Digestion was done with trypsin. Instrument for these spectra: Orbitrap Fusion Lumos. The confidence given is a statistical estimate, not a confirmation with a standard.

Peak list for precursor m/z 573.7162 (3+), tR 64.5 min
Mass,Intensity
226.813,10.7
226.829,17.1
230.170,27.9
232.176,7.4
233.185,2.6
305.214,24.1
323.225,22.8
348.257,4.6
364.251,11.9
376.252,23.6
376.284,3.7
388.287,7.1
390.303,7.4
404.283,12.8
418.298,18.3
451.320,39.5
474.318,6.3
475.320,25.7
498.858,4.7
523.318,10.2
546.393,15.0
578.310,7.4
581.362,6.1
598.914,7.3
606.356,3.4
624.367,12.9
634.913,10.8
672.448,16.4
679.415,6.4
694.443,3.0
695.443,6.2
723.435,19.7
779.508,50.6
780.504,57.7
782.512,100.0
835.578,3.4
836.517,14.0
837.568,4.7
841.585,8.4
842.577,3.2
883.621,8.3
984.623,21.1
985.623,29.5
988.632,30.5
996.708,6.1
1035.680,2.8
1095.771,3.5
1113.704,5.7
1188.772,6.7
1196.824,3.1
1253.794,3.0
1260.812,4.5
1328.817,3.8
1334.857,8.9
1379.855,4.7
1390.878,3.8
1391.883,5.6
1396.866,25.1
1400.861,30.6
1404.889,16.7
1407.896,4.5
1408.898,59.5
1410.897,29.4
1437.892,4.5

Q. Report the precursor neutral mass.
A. 1718.127 Da, the result of (m/z minus 1.00728) times 3.

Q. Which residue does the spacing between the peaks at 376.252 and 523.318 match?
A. The spacing of 147.066 matches phenylalanine (F), whose residue mass is 147.068.

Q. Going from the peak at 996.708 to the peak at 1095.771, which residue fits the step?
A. Gap 99.063: valine (V), residue mass 99.068.

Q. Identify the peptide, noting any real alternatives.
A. (tmtpro)-AFTVIK(tmtpro)K(tmtpro)
Estimated probability: 99%

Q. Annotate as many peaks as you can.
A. 305.21 = whole tag, 348.26 = a1, 376.25 = b1, 451.32 = y1, 498.86 = y3^2, 523.32 = b2, 598.91 = y5^2, 606.36 = b3-18, 624.37 = b3, 634.91 = b6^2, 672.45 = y6^2, 695.44 = a4, 723.44 = b4, 836.52 = b5, 883.62 = y2, 996.71 = y3, 1095.77 = y4, 1196.82 = y5

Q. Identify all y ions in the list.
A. y1, y2, y3, y4, y5 and y6.

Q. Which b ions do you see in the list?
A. b1, b2, b3, b4, b5 and b6.